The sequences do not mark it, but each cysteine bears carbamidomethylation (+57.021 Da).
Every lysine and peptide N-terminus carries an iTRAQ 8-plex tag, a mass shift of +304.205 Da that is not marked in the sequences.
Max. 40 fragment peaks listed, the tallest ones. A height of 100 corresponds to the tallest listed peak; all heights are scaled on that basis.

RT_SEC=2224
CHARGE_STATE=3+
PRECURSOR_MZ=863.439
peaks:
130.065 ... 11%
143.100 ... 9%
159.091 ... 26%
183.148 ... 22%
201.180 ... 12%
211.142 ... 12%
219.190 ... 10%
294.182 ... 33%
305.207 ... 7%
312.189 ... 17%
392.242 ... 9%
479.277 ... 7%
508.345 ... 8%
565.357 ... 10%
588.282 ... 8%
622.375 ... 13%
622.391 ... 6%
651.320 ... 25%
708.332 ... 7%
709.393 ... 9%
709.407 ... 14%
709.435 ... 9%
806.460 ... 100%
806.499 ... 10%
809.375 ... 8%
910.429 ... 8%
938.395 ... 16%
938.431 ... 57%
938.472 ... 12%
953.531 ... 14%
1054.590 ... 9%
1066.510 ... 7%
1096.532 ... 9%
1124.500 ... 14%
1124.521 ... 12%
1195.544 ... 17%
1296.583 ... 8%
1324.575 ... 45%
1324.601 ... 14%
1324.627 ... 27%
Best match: SSGDGTEWAEPITFPSGGGK, 99%
Formula: C100[13C]14H174N28[15N]2O38
Monoisotopic mass: 2587.3016 Da
Backbone bonds with an ion: 16 of 19
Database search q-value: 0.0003
Measured neutral mass: 2587.295 Da
Stretches of unproven order: G3-D4, P11-I12, G19-K20
Interpreted peaks:
  508.345 y_2
  565.357 y_3
  622.375 y_4
  709.407 y_5
  806.460 y_6
  953.531 y_7
  1054.590 y_8
  392.242 b_1
  479.277 b_2
  651.320 b_4
  708.332 b_5
  809.375 b_6
  938.431 b_7
  1124.521 b_8
  1195.544 b_9
  1324.601 b_10
  183.148 internal PI-CO
  211.142 internal PI
  294.182 internal PIT-H2O
  312.189 internal PIT
  159.091 immonium W

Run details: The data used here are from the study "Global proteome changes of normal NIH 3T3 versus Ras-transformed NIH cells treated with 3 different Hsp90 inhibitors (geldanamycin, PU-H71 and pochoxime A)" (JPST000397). The biological material was derived from Mus musculus. Enzymatic digestion was performed using trypsin. The instrument in this experiment was TripleTOF 5600.